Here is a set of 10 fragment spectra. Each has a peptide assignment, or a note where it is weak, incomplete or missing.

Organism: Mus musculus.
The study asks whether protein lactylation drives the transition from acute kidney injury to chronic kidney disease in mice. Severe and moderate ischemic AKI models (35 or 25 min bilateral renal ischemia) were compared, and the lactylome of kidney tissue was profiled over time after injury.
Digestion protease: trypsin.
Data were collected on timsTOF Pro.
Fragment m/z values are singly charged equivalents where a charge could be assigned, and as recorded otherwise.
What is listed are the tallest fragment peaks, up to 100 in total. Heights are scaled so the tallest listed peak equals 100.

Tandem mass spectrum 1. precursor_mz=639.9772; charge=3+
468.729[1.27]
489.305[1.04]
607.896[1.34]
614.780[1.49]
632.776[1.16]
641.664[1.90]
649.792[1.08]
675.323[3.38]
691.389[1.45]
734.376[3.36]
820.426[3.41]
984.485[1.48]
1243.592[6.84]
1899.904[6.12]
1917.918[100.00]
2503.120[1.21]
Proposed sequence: HLAEHSPYYEAMK(hib)QK [35%]
Peak assignments:
y3 489.305
b11(2+) 649.792
b6 675.323
y5 691.389
y6 820.426
y9 1243.592
precursor 1917.918

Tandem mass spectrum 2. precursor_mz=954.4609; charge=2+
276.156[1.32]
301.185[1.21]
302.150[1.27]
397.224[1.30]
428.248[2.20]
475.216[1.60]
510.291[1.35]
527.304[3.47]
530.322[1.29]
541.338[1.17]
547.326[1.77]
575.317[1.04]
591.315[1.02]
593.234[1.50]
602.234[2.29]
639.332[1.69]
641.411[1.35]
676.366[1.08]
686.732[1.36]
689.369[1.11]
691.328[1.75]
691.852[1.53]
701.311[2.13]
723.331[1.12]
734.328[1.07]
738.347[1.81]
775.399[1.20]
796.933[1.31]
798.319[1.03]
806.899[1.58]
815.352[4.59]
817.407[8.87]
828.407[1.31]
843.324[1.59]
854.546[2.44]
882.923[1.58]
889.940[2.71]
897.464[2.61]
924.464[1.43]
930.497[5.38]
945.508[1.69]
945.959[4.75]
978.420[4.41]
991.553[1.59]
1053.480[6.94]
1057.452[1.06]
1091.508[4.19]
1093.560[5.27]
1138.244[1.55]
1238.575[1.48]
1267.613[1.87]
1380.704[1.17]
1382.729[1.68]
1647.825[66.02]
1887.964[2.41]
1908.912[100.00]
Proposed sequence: MEPENK(hib)YLPELMAEK [40%]
Peak assignments:
y2 276.156
y5 591.315
b6-17 798.319
b6 815.352
y7 817.407
y8 930.497
precursor-17(2+) 945.959
b7 978.420
b8 1091.508
y9 1093.560
y13 1647.825

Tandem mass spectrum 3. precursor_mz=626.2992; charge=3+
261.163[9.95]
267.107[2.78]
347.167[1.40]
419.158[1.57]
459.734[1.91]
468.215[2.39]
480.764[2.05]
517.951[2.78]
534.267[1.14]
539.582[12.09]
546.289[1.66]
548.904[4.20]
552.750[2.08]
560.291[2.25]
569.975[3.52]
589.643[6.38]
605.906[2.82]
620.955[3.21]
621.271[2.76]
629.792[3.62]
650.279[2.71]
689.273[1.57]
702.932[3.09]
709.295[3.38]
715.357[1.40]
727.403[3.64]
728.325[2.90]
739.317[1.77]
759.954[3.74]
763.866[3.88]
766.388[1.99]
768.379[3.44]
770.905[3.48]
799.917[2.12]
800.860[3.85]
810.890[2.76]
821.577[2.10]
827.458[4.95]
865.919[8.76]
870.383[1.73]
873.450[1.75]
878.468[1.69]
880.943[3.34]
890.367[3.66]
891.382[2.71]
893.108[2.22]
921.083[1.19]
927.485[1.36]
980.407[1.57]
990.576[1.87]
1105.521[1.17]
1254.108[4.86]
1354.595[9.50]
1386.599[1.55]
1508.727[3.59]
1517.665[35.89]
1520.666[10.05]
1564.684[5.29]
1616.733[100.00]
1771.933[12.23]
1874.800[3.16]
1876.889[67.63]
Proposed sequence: FIVYSYK(hib)YQHDDGR [40%]
Peak assignments:
b2 261.163
y3 347.167
y12(3+) 539.582
y8(2+) 552.750
y6-18 709.295
y7 890.367
y10 1354.595
y11 1517.665
y12 1616.733
precursor 1876.889

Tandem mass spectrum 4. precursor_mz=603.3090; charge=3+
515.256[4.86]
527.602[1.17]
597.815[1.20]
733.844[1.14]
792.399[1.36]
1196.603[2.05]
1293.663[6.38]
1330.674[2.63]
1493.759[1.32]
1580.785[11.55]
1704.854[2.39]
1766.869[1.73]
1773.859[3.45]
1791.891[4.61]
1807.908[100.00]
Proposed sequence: NLSYHVHK(hib)EVPGADR [35%]
Peak assignments:
y5 515.256
y13(3+) 527.602
b10 1293.663
y11 1330.674
y12 1493.759
y13 1580.785
precursor 1807.908

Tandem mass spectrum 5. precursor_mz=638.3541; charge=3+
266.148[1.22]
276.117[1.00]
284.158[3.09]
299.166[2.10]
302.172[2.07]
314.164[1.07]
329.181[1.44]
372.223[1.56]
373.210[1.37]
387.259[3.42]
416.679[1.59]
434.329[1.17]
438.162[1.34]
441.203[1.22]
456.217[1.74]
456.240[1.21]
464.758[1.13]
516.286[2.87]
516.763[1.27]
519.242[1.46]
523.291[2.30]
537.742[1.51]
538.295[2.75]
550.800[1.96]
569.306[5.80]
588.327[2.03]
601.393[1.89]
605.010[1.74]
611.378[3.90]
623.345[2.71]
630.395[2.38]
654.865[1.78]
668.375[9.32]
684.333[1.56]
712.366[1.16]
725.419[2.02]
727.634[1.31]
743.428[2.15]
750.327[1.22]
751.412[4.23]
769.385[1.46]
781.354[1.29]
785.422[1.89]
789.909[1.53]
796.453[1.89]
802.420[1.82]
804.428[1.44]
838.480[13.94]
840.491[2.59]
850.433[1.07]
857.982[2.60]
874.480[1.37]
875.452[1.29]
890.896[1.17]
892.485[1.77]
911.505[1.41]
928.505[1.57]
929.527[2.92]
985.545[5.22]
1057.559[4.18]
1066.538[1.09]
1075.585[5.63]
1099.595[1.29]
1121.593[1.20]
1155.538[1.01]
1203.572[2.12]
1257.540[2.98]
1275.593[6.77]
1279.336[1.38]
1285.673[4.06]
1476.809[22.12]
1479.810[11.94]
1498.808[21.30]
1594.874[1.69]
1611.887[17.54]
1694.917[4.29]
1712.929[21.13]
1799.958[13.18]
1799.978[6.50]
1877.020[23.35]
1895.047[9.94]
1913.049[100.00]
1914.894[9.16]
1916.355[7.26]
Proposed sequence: LSTIK(hib)NANFVAVLDHGK [65%]
Peak assignments:
b3-18 284.158
b3 302.172
b6(2+) 372.223
y4 456.217
b8-17(2+) 456.240
b8(2+) 464.758
b9(2+) 538.295
y5 569.306
b5-18 611.378
b11(2+) 623.345
y6 668.375
b6-18 725.419
b6 743.428
b7-18 796.453
y8 838.480
b16-17(2+) 875.452
b8 928.505
y9 985.545
b9-18 1057.559
b9 1075.585
y10 1099.595
y13 1498.808
y14-17 1594.874
y14 1611.887
y15-18 1694.917
y15 1712.929
y16 1799.958
precursor 1913.049

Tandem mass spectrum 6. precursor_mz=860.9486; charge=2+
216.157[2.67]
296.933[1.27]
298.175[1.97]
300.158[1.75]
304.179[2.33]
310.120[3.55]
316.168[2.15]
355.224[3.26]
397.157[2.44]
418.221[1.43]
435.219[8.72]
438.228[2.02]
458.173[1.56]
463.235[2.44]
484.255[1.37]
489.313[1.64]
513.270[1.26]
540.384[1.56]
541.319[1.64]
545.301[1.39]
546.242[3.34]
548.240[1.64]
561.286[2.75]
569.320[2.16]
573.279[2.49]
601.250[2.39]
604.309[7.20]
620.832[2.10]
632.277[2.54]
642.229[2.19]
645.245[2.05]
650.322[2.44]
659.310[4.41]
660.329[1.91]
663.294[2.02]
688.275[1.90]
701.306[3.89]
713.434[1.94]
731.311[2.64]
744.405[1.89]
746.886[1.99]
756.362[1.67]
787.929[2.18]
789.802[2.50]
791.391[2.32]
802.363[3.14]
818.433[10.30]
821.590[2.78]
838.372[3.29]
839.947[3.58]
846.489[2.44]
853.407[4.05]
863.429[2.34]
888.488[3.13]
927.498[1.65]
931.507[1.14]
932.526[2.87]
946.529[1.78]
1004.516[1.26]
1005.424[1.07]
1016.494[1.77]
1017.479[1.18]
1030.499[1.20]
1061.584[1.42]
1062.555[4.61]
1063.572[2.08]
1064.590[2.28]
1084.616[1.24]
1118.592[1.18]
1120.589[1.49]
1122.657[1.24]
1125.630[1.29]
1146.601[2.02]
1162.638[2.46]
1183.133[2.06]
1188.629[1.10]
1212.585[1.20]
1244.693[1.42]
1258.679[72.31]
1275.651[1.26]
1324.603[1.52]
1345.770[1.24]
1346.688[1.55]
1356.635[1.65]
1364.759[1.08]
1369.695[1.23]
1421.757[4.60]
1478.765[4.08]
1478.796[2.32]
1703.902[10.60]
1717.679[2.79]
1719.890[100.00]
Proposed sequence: EIGYPVMIK(hib)ASAGGGGK [65%]; or EIGYPVMIKASAGGGGK(hib) [25%]
Positional isomers that this scan does not fully resolve.
Peak assignments (first sequence):
b3 300.158
y8 604.309
y13-18(2+) 620.832
y16-17(2+) 787.929
y9 818.433
y10 931.507
y11 1062.555
b10 1188.629
y13 1258.679
b11 1275.651
b12 1346.688
y14 1421.757
y15 1478.765

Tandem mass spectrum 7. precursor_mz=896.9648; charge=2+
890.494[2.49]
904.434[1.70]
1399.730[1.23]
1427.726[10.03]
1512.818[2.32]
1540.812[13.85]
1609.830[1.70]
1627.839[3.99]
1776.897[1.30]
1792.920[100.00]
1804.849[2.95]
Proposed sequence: TGVIEHEHPVNK(hib)ISF [40%]
Peak assignments:
y7 890.494
a12 1399.730
b12 1427.726
a13 1512.818
b13 1540.812
b14-18 1609.830
b14 1627.839
precursor 1792.920

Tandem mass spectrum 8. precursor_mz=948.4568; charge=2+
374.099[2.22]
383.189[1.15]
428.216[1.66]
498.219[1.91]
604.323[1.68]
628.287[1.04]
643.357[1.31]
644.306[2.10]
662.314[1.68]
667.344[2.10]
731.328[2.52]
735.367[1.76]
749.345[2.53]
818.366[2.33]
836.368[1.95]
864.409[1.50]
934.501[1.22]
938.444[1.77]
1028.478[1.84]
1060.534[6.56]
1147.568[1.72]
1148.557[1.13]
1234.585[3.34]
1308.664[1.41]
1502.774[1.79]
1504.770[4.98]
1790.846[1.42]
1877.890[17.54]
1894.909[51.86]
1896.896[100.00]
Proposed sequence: QADLSFSSPVEMK(hib)NEK [40%]
Peak assignments:
b4 428.216
b5-17 498.219
y4 604.323
b6-18 644.306
b6 662.314
b7-18 731.328
y5 735.367
b7 749.345
b8-18 818.366
b8 836.368
y6 864.409
y8 1060.534
y9 1147.568
y10 1234.585

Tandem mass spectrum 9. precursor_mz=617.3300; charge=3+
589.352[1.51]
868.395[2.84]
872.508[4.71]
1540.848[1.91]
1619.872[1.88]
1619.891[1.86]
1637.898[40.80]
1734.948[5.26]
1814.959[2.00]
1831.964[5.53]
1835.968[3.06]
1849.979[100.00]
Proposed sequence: unidentified

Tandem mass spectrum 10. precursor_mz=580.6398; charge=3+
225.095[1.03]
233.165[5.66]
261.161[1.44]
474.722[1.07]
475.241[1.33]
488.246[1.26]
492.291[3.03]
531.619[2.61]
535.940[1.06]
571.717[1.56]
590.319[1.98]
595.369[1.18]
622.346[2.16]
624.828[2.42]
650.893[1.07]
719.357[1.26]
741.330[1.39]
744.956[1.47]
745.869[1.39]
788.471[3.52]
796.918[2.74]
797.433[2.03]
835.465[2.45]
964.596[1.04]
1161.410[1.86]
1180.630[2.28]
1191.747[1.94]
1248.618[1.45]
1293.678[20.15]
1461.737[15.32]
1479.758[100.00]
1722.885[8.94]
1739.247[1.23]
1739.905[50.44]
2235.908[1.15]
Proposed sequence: FIWNSEKK(hib)EFLGR [85%]
Modified residues: hydroxyisobutyrylation on K8
Calculated mass: 1738.9043 Da
Order not shown by the fragments: S5-K7, K8-E9, F10-R13
Peak assignments:
a2 233.165
b2 261.161
y4 492.291
y12(3+) 531.619
y9(2+) 590.319
y12(2+) 796.918
y6 835.465
b9 1248.618
y10 1293.678
y11-18 1461.737
y11 1479.758
precursor 1739.905